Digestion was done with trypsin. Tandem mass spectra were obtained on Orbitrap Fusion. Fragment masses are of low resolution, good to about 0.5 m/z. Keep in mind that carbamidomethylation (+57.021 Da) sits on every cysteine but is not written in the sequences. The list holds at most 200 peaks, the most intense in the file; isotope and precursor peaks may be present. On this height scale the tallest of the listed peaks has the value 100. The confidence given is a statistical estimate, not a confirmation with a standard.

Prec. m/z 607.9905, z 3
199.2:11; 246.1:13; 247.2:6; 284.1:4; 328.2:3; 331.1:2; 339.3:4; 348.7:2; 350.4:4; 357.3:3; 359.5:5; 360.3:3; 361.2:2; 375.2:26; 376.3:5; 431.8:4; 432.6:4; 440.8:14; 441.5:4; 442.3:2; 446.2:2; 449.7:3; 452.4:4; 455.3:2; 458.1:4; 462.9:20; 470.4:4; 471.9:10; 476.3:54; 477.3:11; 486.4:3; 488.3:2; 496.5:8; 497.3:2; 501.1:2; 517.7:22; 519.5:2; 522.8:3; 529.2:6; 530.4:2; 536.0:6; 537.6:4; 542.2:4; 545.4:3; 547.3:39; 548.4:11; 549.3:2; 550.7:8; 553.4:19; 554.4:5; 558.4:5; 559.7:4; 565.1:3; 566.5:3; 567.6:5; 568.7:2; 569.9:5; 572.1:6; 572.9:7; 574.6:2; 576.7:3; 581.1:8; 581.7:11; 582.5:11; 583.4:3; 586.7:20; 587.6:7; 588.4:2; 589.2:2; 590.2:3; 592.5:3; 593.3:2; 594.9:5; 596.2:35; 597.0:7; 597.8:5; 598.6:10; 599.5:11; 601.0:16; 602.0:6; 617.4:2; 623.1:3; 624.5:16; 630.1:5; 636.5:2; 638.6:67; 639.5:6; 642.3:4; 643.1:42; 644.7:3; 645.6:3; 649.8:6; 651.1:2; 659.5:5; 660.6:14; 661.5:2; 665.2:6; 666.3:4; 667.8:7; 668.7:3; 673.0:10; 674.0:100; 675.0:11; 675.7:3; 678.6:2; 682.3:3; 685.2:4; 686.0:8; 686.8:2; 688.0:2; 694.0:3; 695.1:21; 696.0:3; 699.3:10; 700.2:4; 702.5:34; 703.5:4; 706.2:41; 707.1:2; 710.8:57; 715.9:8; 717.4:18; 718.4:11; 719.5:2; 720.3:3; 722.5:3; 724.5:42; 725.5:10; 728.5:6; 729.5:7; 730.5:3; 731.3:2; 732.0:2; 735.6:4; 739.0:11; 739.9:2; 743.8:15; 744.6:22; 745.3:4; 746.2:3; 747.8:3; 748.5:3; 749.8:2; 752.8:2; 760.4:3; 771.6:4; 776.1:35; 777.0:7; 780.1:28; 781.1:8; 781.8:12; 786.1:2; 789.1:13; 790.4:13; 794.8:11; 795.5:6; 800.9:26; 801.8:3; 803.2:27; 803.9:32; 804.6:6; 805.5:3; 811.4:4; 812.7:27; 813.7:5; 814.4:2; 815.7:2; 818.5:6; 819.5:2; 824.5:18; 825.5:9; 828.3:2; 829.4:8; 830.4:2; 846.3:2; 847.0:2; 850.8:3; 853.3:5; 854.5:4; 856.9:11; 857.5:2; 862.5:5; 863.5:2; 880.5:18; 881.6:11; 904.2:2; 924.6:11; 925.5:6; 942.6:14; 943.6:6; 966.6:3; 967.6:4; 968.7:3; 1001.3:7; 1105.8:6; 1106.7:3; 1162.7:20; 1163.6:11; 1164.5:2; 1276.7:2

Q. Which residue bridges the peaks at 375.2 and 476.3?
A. Taking the difference yields 101.1, in agreement with threonine (T), residue mass 101.0.

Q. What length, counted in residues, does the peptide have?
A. 17 residues.

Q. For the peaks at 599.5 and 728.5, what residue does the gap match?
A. For a gap of 129.0, the match is glutamate (E), with residue mass 129.0.

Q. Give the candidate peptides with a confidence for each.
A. VVEGTLETIYGIATEAR (very strong, 99%)

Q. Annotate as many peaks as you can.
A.
y2	246.1
y3	375.2
y4	476.3
y5	547.3
y7	717.4
y8	880.5
y8++	440.8
y15++	812.7
b2	199.2
b3	328.2
b6	599.5
b7	728.5
b8	829.4
b9	942.6
b9++	471.9
b10++	553.4
b11	1162.7
b11++	581.7
b12++	638.6
b13++	674.0
b14++	724.5
b15++	789.1
b16++	824.5
y14-H2O++	739.0
b9-H2O++	462.9
b15-H2O++	780.1
y3 13C	376.3
y4 13C	477.3
y5 13C	548.4
y7 13C	718.4
b8 13C	830.4
y8 13C	881.6
b9 13C	943.6
b11 13C	1163.6

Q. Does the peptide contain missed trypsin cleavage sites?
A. None present.

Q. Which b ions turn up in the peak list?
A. b2, b3, b6, b7, b8, b9, b10, b11, b12, b13, b14, b15 and b16.